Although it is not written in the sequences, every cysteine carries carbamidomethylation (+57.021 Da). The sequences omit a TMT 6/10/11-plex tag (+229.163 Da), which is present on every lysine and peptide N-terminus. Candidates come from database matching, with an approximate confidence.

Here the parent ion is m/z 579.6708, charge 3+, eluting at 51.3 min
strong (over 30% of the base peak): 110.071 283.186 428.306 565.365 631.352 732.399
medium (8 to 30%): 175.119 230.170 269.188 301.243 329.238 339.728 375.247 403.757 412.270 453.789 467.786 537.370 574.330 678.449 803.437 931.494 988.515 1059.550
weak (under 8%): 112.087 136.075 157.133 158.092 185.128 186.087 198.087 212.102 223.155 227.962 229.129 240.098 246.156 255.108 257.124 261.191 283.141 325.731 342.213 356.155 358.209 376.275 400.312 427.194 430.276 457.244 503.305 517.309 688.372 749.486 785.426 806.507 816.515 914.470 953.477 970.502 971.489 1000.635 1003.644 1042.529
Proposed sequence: VVHLAGQATGGSALAR
Confidence in the match: 99%
Not ruled out: n/a
Precursor mass error: +0.6 ppm | Observed mass: 1735.991 Da
Fragment annotation: 110.071 Imm-H | 112.087 Imm-R-NH3 | 157.133 internal LA-CO | 158.092 y1-NH3 | 175.119 y1 | 185.128 internal LA | 186.087 internal GQ | 229.129 y2-NH3 | 230.170 whole tag | 246.156 y2 | 257.124 internal AGQ | 283.186 b3 2+ | 301.243 a1 | 329.238 b1 | 339.728 b4 2+ | 342.213 y3-NH3 | 375.247 b5 2+ | 400.312 a2 | 403.757 b6 2+ | 428.306 b2 | 430.276 y4 | 457.244 y10-H2O 2+ | 467.786 b7 2+ | 503.305 b8 2+ | 517.309 y5 | 537.370 a3 | 565.365 b3 | 574.330 y6 | 631.352 y7 | 678.449 b4 | 732.399 y8 | 749.486 b5 | 785.426 y9-H2O | 803.437 y9 | 806.507 b6 | 914.470 y10-NH3 | 931.494 y10 | 970.502 y11-H2O | 971.489 y11-NH3 | 988.515 y11 | 1042.529 y12-NH3 | 1059.550 y12

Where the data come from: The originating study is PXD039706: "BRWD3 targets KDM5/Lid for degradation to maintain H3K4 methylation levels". The specimen is from Drosophila melanogaster. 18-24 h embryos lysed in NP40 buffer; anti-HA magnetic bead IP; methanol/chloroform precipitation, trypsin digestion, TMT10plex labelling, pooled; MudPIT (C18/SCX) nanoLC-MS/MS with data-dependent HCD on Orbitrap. The sample: material: embryos; time: 18-24 h after egg laying; extract: anti-HA immunoprecipitation; mixed conditions: BRWD3-HA IP and Oregon-R control IP, 3 replicates each. Proteins were digested with trypsin. Fragmentation: HCD; instrument: Orbitrap Fusion.